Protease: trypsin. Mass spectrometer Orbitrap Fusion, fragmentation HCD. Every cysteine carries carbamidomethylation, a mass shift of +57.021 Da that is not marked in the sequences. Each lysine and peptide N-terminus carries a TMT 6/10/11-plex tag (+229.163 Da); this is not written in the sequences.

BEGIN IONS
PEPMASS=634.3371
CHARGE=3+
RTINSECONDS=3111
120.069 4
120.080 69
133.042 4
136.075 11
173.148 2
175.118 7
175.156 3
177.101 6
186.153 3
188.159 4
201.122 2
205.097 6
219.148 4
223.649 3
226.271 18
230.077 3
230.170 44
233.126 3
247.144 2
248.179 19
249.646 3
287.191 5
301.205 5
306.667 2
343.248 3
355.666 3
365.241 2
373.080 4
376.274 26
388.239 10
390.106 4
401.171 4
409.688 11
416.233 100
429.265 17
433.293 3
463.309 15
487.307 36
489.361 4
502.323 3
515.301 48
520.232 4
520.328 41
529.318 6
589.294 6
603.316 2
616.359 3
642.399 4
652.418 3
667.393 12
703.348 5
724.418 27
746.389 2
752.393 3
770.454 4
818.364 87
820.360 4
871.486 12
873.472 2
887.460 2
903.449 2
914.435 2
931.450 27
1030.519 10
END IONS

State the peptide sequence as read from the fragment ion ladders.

In neutral form, the 3+ precursor at m/z 634.3371 has a mass of 1899.989 Da.

y series, read from the C-terminus, beginning at water plus a proton (19.018):
y1 376.274: +357.256 = K(+229.16)
y2 463.309: +87.035 = S
y3 520.328: +57.019 = G
y4 667.393: +147.065 = F
y5 724.418: +57.025 = G
y6 871.486: +147.068 = F
Step from the last y ion to MH+: 1029.51 = residues left unassigned

b series, read from the N-terminus, starting from a proton (1.007):
b1 301.205: +300.198 = A with the terminal +229.16
b2 429.265: +128.060 = Q
b3 589.294: +160.029 = C(+57.02)
b5 818.364: +229.070 = a gap that fits D + N (order open)
b6 931.450: +113.086 = L/I
b7 1030.519: +99.069 = V

Reading, N- to C-terminus: AQC(229.070 Da)LVFGFGSK (unresolved stretches are given as masses). L = Leu or Ile.

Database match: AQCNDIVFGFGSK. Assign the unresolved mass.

Gap 229.070 -> ND (229.070)
Total: 1899.992 Da calculated, 1899.989 Da from the precursor.

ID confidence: almost certain
Ion assignments:
ion	m/z
y1	376.27
y2	463.31
y3	520.33
y4	667.39
y5	724.42
y6	871.49
b1	301.21
b2	429.27
b3	589.29
b5	818.36
b6	931.45
b7	1030.52
y3-H2O	502.32
a6	903.45
FG-CO internal	177.10
FG internal	205.10
VF-CO internal	219.15
ND internal	230.08
VF internal	247.14
CND internal	390.11
imm. F	120.08
imm. C(cam)	133.04
intact tag	230.17